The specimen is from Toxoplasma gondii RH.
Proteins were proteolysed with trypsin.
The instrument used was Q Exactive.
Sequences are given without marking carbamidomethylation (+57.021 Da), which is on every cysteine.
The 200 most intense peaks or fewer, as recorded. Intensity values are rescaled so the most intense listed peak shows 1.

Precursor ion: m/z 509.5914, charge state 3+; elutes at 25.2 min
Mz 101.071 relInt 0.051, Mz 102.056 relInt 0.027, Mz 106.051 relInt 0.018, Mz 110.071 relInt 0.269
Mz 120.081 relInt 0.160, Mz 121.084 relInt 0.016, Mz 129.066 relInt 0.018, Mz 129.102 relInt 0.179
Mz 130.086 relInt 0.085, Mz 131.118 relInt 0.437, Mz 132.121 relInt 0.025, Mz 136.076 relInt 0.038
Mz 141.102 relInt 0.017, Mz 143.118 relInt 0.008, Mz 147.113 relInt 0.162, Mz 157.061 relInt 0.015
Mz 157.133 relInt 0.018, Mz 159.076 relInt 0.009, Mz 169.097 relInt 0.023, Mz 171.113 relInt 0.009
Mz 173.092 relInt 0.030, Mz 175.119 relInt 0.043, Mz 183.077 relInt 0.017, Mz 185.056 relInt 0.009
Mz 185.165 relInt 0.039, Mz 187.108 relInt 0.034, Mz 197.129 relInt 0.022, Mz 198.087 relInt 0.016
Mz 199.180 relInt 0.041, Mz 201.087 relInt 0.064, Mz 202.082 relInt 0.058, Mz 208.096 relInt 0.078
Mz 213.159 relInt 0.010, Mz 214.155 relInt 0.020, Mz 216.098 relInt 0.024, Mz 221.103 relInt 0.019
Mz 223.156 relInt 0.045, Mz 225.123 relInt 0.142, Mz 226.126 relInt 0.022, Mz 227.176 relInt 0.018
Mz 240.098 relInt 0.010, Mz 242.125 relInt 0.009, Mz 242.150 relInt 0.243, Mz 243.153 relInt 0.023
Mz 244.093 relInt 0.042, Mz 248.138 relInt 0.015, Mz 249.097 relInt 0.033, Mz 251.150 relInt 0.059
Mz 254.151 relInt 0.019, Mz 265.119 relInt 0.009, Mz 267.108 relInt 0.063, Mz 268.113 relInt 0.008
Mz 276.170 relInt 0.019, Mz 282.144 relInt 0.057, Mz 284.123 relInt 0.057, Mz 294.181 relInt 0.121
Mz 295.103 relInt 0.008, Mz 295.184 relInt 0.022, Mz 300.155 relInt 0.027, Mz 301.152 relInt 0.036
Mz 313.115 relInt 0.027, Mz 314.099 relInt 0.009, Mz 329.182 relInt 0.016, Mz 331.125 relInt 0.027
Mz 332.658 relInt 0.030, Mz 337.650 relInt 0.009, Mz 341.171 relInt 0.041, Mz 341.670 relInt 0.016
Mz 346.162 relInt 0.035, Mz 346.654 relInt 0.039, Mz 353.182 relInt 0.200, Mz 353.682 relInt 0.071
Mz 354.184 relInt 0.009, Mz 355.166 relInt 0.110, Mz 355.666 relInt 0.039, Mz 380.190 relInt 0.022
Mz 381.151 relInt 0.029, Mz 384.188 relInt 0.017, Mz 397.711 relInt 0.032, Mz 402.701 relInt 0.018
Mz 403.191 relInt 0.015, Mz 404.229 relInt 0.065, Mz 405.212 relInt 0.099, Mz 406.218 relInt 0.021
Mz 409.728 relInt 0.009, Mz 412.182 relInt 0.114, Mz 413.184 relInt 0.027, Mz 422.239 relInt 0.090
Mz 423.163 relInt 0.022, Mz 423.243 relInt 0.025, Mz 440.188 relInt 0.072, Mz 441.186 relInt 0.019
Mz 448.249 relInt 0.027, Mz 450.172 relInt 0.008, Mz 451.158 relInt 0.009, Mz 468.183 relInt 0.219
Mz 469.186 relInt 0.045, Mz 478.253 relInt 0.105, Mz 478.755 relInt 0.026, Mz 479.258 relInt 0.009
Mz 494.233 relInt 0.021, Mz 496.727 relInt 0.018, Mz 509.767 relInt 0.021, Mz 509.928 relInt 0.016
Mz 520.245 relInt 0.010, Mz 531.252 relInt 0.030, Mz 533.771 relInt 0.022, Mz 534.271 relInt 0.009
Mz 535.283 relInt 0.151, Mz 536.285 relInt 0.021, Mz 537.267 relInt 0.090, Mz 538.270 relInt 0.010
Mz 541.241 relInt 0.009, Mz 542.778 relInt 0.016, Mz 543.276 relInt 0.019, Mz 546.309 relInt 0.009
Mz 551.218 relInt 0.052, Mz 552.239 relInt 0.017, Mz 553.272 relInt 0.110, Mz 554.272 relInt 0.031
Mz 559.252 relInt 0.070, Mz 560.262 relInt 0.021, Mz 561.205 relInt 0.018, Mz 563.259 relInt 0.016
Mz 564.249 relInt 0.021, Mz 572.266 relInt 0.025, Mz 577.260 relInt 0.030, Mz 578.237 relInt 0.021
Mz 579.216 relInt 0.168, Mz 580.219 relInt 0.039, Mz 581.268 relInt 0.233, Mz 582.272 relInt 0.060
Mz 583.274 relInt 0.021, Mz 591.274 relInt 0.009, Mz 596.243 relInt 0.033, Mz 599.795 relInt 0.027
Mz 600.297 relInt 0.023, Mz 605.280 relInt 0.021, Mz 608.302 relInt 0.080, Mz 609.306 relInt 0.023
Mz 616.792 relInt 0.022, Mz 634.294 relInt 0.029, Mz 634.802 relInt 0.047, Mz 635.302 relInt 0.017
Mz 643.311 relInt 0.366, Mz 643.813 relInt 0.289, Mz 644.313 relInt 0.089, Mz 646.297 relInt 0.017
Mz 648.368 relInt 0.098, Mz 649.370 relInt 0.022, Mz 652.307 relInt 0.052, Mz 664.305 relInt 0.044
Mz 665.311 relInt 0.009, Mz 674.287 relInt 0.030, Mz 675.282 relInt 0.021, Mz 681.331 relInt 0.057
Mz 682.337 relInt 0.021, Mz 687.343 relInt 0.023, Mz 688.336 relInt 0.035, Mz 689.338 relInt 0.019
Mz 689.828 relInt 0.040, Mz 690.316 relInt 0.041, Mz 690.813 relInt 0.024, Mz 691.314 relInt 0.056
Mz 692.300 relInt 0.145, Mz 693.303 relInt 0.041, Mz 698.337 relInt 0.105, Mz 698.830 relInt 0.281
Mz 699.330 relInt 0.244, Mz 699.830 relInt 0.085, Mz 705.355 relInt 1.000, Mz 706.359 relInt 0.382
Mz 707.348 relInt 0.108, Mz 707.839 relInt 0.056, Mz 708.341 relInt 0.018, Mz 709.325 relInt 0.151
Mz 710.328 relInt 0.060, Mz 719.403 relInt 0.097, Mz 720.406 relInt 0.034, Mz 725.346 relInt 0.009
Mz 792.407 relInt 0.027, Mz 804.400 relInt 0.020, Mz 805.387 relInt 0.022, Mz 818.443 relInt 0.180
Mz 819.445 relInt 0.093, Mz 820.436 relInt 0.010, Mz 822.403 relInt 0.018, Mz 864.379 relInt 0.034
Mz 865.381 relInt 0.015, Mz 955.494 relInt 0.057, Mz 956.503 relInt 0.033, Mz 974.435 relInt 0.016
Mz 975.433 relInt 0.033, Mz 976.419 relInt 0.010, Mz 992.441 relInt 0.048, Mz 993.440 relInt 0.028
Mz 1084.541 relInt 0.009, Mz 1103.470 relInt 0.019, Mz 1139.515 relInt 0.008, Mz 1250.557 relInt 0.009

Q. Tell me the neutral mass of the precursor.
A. The expression (m/z − 1.00728) × 3 evaluates to 1525.752 Da.

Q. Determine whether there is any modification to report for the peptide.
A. Nope.

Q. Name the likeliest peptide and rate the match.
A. {"LQSNEHLPADQFK": "secure, 99%"}

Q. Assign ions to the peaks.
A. imm(Q) = 101.07; imm(E) = 102.06; imm(H) = 110.07; imm(F) = 120.08; imm(F)+i = 121.08; y1-H2O = 129.10; y1-NH3 = 130.09; int(PA-CO) = 141.10; y1 = 147.11; int(PA) = 169.10; int(QS-H2O) = 198.09; int(SN) = 202.08; a2 = 214.16; int(QS) = 216.10; int(HL-CO) = 223.16; b2-NH3 = 225.12; b2-NH3+i = 226.13; b2 = 242.15; b2+i = 243.15; int(NE) = 244.09; int(EH-H2O) = 249.10; int(HL) = 251.15; int(EH) = 267.11; int(EH)+i = 268.11; y2-H2O = 276.17; int(PAD) = 284.12; y2 = 294.18; y2+i = 295.18; int(SNE-H2O) = 313.12; b3 = 329.18; int(SNE) = 331.13; b6-H2O(2+) = 346.16; b6-NH3(2+) = 346.65; y6(2+) = 353.18; y6(2+)+i = 353.68; y6(2+)+2i = 354.18; b6(2+) = 355.17; b6(2+)+i = 355.67; int(EHL) = 380.19; int(NEH) = 381.15; b7-H2O(2+) = 402.70; b7-NH3(2+) = 403.19; y3-H2O = 404.23; y3-NH3 = 405.21; y3-NH3+i = 406.22; y7(2+) = 409.73; int(PADQ) = 412.18; int(PADQ)+i = 413.18; y3 = 422.24; y3+i = 423.24; int(SNEH) = 468.18; int(SNEH)+i = 469.19; y8(2+) = 478.25; y8(2+)+i = 478.76; y8(2+)+2i = 479.26; int(NEHL) = 494.23; y9-H2O(2+) = 533.77; y9-H2O(2+)+i = 534.27; y4 = 537.27; y4+i = 538.27; y9(2+) = 542.78; y9(2+)+i = 543.28; b10(2+) = 553.27; int(PADQF) = 559.25; b5 = 572.27; y5-NH3 = 591.27; y10(2+) = 599.80; y10(2+)+i = 600.30; y5 = 608.30; y5+i = 609.31; y11-NH3(2+) = 634.80; y11-NH3(2+)+i = 635.30; y11(2+) = 643.31; y11(2+)+i = 643.81; y11(2+)+2i = 644.31; a6 = 681.33; a6+i = 682.34; y6-H2O = 687.34; y6-NH3 = 688.34; y6-NH3+i = 689.34; b6-H2O = 691.31; b6-NH3 = 692.30; b6-NH3+i = 693.30; y12-H2O(2+) = 698.34; y12-NH3(2+) = 698.83; y12-NH3(2+)+i = 699.33; y12-NH3(2+)+2i = 699.83; y6 = 705.36; y6+i = 706.36; b6 = 709.33; b6+i = 710.33; b7-H2O = 804.40; b7-NH3 = 805.39; y7 = 818.44; y7+i = 819.45; b7 = 822.40; y8 = 955.49; y8+i = 956.50; y9 = 1084.54

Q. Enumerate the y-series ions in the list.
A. y1, y2, y3, y4, y5, y6, y7, y8, y9, y10 and y11.

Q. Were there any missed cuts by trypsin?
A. It has none.

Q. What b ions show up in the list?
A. b2, b3, b5, b6, b7 and b10.

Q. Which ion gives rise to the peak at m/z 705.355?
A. Ion: y6. m/z: 705.355. Corresponds to the last 6 residues (PADQFK), charge 1+.